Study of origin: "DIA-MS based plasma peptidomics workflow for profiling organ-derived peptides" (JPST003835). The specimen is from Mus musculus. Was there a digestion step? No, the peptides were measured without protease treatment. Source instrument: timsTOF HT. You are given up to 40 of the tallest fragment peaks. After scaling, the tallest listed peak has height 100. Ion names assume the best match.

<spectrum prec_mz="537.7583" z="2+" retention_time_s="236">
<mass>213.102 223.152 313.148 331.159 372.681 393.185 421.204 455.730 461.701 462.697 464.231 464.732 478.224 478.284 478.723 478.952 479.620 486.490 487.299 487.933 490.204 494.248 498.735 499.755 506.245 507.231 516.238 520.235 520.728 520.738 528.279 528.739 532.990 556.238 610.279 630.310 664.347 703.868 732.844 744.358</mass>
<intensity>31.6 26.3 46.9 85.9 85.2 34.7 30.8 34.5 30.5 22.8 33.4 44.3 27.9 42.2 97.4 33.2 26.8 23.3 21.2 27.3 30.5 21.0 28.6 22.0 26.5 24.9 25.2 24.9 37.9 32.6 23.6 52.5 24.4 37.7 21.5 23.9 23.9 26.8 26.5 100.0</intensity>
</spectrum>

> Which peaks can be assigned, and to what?
331.159: y3, 630.310: b5, 744.358: b6, 372.681: b6++, 421.204: b7++, 478.224: b8++, 313.148: y3-H2O, 556.238: y5-NH3, 223.152: a2

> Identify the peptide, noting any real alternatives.
HLNHQNPNT (0.95)

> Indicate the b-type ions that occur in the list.
b5, b6, b7 and b8.

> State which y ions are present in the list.
y3.

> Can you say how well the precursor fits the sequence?
theoretical_mz=537.7574; error=+1.7 ppm.

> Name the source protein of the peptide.
Nucleobindin-2 (Nucb2, P81117), residues 141 to 149.